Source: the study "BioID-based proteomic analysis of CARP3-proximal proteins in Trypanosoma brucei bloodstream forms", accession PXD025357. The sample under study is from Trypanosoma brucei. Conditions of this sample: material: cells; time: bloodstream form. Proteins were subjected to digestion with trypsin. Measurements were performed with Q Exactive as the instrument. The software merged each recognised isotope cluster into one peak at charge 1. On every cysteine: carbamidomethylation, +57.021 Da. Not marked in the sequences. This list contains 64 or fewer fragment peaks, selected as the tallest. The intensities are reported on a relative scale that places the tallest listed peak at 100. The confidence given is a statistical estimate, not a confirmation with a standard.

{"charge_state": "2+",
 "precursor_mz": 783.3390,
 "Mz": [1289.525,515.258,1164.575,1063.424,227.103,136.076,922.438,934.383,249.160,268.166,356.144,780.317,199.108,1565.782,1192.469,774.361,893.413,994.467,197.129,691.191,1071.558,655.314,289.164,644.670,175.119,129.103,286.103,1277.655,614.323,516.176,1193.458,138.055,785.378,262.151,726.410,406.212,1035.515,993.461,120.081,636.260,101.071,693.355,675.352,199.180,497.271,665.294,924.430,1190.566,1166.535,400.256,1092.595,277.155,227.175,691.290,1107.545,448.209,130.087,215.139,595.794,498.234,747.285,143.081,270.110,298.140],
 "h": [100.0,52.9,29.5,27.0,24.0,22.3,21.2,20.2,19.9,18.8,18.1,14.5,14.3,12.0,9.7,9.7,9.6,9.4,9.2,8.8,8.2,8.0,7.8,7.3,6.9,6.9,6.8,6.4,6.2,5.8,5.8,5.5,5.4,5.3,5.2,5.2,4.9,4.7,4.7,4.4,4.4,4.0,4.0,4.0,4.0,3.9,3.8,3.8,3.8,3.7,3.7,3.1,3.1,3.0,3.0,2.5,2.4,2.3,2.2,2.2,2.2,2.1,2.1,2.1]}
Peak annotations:
175.12 → y1 +R
289.16 → y3 +GG
515.26 → y5 +PE
614.32 → y6 +V
774.36 → y7 +C
934.38 → y8 +C
1063.42 → y9 +E
1192.47 → y10 +E
1289.53 → y11 +P
277.16 → b2 +LY
498.23 → y5-NH3
636.26 → y11-H2O^2
249.16 → a2
197.13 → int(VP)
199.11 → int(PE-CO)
227.10 → int(PE)
356.14 → int(PEE)
516.18 → int(PEEC)
136.08 → Imm-Y
ID: LYPEECCVPEGGR
Conf.: very high, 99%
Elemental formula: C65H100N18O23S2 | Precursor error: -1.0 ppm | Bonds covered: 9 of 12 | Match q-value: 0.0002 | From protein: Uncharacterized protein (Tb11.01.1720, Q383T3) | Location: 122-134 | Measured neutral mass: 1564.663 Da | Order not fixed by the main ion series: L1-Y2, P9-E10